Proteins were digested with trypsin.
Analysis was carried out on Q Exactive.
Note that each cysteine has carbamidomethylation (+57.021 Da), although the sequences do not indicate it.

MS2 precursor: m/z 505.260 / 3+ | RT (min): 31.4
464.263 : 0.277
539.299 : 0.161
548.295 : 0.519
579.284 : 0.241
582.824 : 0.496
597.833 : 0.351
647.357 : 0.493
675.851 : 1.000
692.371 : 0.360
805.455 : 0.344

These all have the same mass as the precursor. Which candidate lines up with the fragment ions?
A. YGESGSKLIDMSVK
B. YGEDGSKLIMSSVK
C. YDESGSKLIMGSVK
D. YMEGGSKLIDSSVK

A = YGESGSKLIDMSVK. Compare the matched b and y ions: 7 for A, 2 for B, 1 for C and 1 for D.

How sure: confident
Interpreted peaks: 464.26 is y4, 539.30 is y10^2, 579.28 is y5, 582.82 is y11^2, 675.85 is y13^2, 692.37 is y6, 805.46 is y7